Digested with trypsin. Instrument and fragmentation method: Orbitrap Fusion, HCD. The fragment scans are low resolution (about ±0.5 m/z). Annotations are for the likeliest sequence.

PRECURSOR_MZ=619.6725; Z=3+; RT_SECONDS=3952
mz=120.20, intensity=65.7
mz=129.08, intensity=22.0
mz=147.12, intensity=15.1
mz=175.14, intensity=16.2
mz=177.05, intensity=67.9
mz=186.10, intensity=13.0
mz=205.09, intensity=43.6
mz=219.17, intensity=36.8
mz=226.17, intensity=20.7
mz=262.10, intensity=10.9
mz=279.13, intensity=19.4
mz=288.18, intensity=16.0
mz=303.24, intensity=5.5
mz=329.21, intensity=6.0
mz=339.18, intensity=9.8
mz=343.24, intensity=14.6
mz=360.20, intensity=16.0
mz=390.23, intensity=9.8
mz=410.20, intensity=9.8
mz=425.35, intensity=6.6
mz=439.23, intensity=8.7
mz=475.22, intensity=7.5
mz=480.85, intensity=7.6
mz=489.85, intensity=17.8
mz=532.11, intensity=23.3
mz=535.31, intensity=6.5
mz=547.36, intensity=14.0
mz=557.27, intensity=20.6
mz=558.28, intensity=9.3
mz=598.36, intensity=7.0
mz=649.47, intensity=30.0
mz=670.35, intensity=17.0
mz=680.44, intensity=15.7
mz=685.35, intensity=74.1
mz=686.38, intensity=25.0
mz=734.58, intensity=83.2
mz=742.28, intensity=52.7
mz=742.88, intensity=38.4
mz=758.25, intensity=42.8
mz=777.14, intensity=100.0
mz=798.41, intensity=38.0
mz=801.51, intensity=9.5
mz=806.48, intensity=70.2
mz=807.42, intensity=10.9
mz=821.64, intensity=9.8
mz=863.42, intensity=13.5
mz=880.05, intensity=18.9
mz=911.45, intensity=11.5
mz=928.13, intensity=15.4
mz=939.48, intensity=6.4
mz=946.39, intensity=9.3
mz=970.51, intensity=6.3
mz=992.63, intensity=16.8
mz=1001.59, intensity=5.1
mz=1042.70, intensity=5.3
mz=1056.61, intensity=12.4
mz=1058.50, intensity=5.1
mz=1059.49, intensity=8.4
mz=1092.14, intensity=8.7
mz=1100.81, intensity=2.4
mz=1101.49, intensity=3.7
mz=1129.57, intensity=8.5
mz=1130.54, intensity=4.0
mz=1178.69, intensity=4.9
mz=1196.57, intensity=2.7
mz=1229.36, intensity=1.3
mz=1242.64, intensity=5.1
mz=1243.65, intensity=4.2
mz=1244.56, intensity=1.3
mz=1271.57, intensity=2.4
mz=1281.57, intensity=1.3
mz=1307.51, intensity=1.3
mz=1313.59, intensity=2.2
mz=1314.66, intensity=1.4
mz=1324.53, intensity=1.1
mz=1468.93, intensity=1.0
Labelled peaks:
m/z 147.12: y1
m/z 303.24: y2
m/z 360.20: y3
m/z 475.22: y4
m/z 685.35: y6
m/z 798.41: y7
m/z 911.45: y8
m/z 1058.50: y9
m/z 1129.57: y10
m/z 1242.64: y11
m/z 734.58: y13++
m/z 205.09: b2
m/z 262.10: b3
m/z 390.23: b4
m/z 946.39: b9
m/z 1059.49: b10
m/z 129.08: y1-H2O
m/z 598.36: b6-NH3
m/z 177.05: a2
m/z 343.24: y6++ or y3-NH3
m/z 120.20: imm F
m/z 686.38: y6 isotope
m/z 1130.54: y10 isotope
m/z 1243.65: y11 isotope
Rank 1: GFGQPQLAM[Oxidation]ILPLDGRK
Confidence: 99%
Mods: oxidation on M9 | Elemental formula: C83H137N23O23S | Calculated mass: 1855.9978 Da | Precursor mass error: -1.2 ppm | Measured neutral mass: 1855.996 Da | Stretches of unproven order: G1-F2, P5-Q6, P12-L13